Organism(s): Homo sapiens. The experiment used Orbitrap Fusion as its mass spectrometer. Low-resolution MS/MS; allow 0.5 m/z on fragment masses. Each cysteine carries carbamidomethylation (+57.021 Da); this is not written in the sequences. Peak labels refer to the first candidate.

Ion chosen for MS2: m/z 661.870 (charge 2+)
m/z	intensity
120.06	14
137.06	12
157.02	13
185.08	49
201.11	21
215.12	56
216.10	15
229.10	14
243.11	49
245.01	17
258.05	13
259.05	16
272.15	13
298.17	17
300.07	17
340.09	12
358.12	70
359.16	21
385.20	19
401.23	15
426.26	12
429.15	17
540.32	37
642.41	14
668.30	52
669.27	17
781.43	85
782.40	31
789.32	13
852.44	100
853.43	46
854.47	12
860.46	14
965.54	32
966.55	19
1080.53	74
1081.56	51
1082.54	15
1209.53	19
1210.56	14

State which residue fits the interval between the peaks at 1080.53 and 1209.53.
The gap comes to 129.00. The residue that fits is glutamate (E), residue mass 129.04.

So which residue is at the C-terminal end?
Arginine, R.

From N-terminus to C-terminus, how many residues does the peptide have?
Its length is 11 residues.

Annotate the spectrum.
185.08 -> y1, 215.12 -> a2, 243.11 -> b2, 298.17 -> y2, 340.09 -> b3-H2O, 358.12 -> b3, 359.16 -> b3 isotope, 426.26 -> y3, 540.32 -> y4, 668.30 -> y5, 669.27 -> y5 isotope, 781.43 -> y6, 782.40 -> y6 isotope, 852.44 -> y7, 853.43 -> y7 isotope, 965.54 -> y8, 966.55 -> y8 isotope, 1080.53 -> y9, 1081.56 -> y9 isotope, 1209.53 -> y10, 1210.56 -> y10 isotope

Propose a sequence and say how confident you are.
IEDLALQNQIR[Label:13C(6)15N(4)]
Estimated confidence: almost certain, 99%
Lower-ranked matches: none found

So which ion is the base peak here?
The signal at m/z 852.44 is annotated y7: the last 7 residues (ALQNQIR), charge 1+.

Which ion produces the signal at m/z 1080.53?
The ion y9 accounts for m/z 1080.53: the last 9 residues (DLALQNQIR), charge 1+.

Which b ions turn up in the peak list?
b2 and b3.

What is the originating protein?
Arf-GAP with GTPase, ANK repeat and PH domain-containing protein 3 (AGAP3, Q96P47), residues 57 to 67.